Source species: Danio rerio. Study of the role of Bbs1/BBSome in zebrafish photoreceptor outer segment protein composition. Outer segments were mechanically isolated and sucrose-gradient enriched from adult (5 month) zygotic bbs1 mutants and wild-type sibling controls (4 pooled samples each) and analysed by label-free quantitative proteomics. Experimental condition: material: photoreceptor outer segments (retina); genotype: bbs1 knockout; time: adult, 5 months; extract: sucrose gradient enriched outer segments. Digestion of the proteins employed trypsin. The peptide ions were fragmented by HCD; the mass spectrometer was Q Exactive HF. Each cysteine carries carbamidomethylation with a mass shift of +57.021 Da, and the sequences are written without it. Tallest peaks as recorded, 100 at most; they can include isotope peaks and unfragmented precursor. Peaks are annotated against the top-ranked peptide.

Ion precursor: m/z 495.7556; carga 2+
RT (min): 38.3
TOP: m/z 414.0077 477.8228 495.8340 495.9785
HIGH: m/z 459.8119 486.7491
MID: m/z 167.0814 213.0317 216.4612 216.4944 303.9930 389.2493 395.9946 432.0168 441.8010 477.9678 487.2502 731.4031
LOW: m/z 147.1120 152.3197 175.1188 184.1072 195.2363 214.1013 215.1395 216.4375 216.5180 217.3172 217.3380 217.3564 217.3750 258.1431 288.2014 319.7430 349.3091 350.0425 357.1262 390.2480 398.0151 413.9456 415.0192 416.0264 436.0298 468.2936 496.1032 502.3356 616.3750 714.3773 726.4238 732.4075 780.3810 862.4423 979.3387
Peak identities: 486.7491 (parent-H2O^2+), 731.4031 (y6), 389.2493 (y3), 487.2502 (parent-H2O^2+ isotope), 175.1188 (y1), 502.3356 (y4), 288.2014 (y2), 732.4075 (y6 isotope), 616.3750 (y5), 714.3773 (y6-NH3), 862.4423 (y7)
Possible sequences:
1. QMDNITIR (99%)
Molecular formula: C40H71N13O14S | Precursor mass error: +0.2 ppm | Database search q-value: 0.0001 | Protein's organism: Danio rerio